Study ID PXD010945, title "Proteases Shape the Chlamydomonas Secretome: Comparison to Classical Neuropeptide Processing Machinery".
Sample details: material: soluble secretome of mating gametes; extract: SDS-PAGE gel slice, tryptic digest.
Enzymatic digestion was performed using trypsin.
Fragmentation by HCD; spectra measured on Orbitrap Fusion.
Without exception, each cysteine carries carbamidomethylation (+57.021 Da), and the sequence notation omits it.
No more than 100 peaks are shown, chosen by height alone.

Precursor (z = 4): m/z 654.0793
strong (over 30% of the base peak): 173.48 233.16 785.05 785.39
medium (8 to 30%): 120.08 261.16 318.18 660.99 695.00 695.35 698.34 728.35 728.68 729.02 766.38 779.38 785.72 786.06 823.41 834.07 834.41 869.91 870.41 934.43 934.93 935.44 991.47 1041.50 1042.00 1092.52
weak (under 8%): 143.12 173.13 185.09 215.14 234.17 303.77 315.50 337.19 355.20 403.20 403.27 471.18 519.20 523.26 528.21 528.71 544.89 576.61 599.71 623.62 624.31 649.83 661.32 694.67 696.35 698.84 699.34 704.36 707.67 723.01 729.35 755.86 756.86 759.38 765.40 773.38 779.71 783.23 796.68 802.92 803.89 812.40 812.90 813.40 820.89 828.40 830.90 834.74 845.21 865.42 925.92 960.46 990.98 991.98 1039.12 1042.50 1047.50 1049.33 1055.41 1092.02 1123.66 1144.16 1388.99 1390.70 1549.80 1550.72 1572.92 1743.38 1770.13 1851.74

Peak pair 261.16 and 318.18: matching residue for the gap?
Difference 57.02, in line with glycine (G) (residue mass 57.02).

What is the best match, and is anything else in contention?
LFGLTTIEDLDKGYSHQATANYR
Est. probability: 99%

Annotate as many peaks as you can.
120.08 (imm(F)) | 215.14 (LT internal) | 233.16 (a2) | 234.17 (a2 13C) | 261.16 (b2) | 318.18 (b3) | 403.20 (y7-H2O++) | 523.26 (y4) | 624.31 (y5) | 649.83 (p-NH3++++) | 660.99 (y17+++) | 661.32 (y17+++ 13C) | 694.67 (y18+++) | 695.00 (y18+++ 13C) | 695.35 (y6) | 696.35 (y6 13C) | 698.34 (y12++) | 698.84 (y12++ 13C) | 699.34 (y12++ 13C2) | 728.35 (y19+++) | 728.68 (y19+++ 13C) | 729.02 (y19+++ 13C2) | 729.35 (y19+++ 13C3) | 755.86 (y13++) | 759.38 (b21+++) | 785.05 (y21+++) | 785.39 (y21+++ 13C) | 785.72 (y21+++ 13C2) | 786.06 (y21+++ 13C3) | 803.89 (y14-NH3++) | 812.40 (y14++) | 812.90 (y14++ 13C) | 813.40 (y14++ 13C2) | 823.41 (y7) | 834.07 (y22+++) | 834.41 (y22+++ 13C) | 834.74 (y22+++ 13C2) | 869.91 (y15++) | 870.41 (y15++ 13C) | 925.92 (y16-NH3++) | 934.43 (y16++) | 934.93 (y16++ 13C) | 935.44 (y16++ 13C2) | 960.46 (y8) | 990.98 (y17++) | 991.47 (y17++ 13C) | 991.98 (y17++ 13C2) | 1041.50 (y18++) | 1042.00 (y18++ 13C) | 1042.50 (y18++ 13C2) | 1047.50 (y9) | 1092.02 (y19++) | 1092.52 (y19++ 13C)

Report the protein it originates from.
Uncharacterized protein (CHLRE_16g665200v5, A8JF88), residues 220 to 242.

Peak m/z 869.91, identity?
The ion y15++ gives the peak at m/z 869.91; it corresponds to the last 15 residues (DLDKGYSHQATANYR), charge 2+.

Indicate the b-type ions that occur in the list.
b2, b3 and b21.

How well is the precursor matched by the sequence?
Referenced to the computed m/z of 654.0790, the error is +0.4 ppm.